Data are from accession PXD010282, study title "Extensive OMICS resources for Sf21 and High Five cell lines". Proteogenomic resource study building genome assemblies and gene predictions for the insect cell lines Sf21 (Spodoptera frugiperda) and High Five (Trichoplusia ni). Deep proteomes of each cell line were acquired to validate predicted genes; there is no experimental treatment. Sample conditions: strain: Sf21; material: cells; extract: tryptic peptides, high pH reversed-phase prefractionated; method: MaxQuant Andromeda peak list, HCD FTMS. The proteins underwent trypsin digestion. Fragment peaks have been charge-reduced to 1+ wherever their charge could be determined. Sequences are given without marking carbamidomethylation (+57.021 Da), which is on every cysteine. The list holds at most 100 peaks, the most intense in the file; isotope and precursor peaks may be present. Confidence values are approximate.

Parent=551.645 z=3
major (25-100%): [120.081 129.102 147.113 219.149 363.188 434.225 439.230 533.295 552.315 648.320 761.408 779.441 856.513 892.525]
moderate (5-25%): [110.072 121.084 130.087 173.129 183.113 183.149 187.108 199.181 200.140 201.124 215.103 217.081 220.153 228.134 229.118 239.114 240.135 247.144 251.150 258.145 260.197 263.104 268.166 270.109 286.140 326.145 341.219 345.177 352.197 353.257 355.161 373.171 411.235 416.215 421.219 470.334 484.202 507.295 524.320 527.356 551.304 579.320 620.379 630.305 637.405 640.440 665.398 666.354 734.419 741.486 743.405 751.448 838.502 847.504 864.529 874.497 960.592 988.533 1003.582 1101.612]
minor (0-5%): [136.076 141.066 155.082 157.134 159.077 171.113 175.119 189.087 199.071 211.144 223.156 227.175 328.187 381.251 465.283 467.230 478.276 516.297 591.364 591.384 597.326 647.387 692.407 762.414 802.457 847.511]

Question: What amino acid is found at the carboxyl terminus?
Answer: K, that is, lysine.

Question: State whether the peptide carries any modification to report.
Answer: No modifications to list.

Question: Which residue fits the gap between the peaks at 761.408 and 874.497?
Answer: The spacing comes out at 113.089. That corresponds to leucine or isoleucine (L/I), residue mass 113.084.

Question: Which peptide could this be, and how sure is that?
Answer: {"ISTHLINLLDVASEK": "99%"}

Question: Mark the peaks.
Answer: 147.11 = y1, 363.19 = y3, 434.23 = y4, 533.30 = y5, 648.32 = y6, 761.41 = y7, 874.50 = y8, 988.53 = y9, 1101.61 = y10, 201.12 = b2, 439.23 = b4, 665.40 = b6, 779.44 = b7, 892.53 = b8, 129.10 = y1-H2O, 130.09 = y1-NH3, 258.15 = y2-H2O, 345.18 = y3-H2O, 416.22 = y4-H2O, 630.31 = y6-H2O, 183.11 = b2-H2O, 421.22 = b4-H2O, 647.39 = b6-H2O, 173.13 = a2, 411.24 = a4, 637.41 = a6, 751.45 = a7, 864.53 = a8, 141.07 = internal-AS-H2O, 159.08 = internal-AS, 171.11 = internal-VA, 187.11 = internal-DV-CO, 189.09 = internal-ST, 199.07 = internal-SE-H2O, 199.18 = internal-LI-CO, 200.14 = internal-IN-CO, 215.10 = internal-DV, 217.08 = internal-SE, 223.16 = internal-HL-CO, 227.18 = internal-LI, 228.13 = internal-IN, 229.12 = internal-LD, 239.11 = internal-TH, 251.15 = internal-HL, 286.14 = internal-DVA, 326.15 = internal-STH, 328.19 = internal-LDV, 341.22 = internal-LIN, 352.20 = internal-THL, 373.17 = internal-DVAS, 465.28 = internal-THLI, 478.28 = internal-HLIN, 110.07 = immonium H, 762.41 = y7 13C